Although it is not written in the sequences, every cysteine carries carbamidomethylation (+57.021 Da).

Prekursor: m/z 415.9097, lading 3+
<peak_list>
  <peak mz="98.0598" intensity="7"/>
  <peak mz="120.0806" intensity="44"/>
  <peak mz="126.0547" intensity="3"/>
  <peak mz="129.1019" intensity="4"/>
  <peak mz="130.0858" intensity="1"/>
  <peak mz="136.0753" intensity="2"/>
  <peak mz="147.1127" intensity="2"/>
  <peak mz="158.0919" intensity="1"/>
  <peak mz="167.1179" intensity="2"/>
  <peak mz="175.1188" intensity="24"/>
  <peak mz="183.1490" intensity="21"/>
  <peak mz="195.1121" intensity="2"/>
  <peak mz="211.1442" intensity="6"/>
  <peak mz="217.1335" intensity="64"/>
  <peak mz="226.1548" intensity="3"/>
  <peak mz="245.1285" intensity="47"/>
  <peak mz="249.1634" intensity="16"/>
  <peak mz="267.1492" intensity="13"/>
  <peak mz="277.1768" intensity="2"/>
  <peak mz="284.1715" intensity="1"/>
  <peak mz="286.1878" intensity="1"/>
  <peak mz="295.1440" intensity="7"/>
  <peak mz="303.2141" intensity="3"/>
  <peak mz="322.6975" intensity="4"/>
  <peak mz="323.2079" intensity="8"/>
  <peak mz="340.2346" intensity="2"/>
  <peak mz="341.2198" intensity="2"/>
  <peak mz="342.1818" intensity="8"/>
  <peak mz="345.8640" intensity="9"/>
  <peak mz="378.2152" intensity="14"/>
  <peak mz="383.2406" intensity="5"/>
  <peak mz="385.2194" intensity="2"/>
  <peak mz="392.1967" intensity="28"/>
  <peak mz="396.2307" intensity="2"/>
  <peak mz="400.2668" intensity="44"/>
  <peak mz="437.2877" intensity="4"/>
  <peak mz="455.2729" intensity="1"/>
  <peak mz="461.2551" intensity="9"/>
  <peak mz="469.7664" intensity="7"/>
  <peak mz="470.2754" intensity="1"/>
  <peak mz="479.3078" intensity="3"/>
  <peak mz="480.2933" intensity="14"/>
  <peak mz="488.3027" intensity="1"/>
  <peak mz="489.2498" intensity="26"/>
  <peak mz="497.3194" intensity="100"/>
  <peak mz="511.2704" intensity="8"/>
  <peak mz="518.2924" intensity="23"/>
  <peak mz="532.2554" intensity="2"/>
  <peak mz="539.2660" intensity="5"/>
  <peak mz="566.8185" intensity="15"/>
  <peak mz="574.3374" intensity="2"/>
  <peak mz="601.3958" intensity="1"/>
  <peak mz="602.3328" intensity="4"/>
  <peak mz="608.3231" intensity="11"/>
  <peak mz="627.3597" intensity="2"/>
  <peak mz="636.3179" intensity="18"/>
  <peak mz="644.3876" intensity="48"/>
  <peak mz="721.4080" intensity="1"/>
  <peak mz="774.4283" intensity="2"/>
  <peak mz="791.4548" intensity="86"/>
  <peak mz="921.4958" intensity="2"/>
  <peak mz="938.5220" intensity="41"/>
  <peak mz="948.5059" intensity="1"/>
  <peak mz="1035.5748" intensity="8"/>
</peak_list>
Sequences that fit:
* LPPFFFPPKR (confident, 99%)
Mods: none
Elemental formula: C65H92N14O11
Intensity explained: 93%
Backbone bonds with an ion: 9 of 9
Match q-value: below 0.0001
Source protein: Uncharacterized protein (KIW84_064789, A0A9D4WFA7)
Location: 71-80
Observed mass: 1244.707 Da
Order not shown by the fragments: none
Interpreted peaks: 120.0806: immonium F | 158.0919: y1-NH3 | 167.1179: internal-PP-CO | 175.1188: y1 | 183.1490: a2 | 195.1121: internal-PP | 211.1442: b2 | 217.1335: internal-PF-CO | 226.1548: internal-PK | 245.1285: internal-PF | 249.1634: y4++ | 267.1492: internal-FF-CO | 286.1878: y2-NH3 | 295.1440: internal-FF | 303.2141: y2 | 322.6975: y5++ | 323.2079: internal-PPK | 342.1818: internal-PPF | 345.8640: y8+++ | 378.2152: y9+++ | 383.2406: y3-NH3 | 392.1967: internal-PFF | 396.2307: y6++ | 400.2668: y3 | 461.2551: y7-NH3++ | 469.7664: y7++ | 470.2754: internal-FPPK | 479.3078: y4-H2O | 480.2933: y4-NH3 | 489.2498: internal-PPFF | 497.3194: y4 | 518.2924: y8++ | 539.2660: internal-PFFF | 566.8185: y9++ | 574.3374: a5 | 602.3328: b5 | 627.3597: y5-NH3 | 636.3179: internal-PPFFF | 644.3876: y5 | 774.4283: y6-NH3 | 791.4548: y6 | 921.4958: y7-NH3 | 938.5220: y7 | 1035.5748: y8

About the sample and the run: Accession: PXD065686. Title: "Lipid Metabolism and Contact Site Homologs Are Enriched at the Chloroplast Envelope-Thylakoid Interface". Biological source: Lathyrus oleraceus. Peptides were produced with trypsin as the protease. Instrument | Orbitrap Eclipse.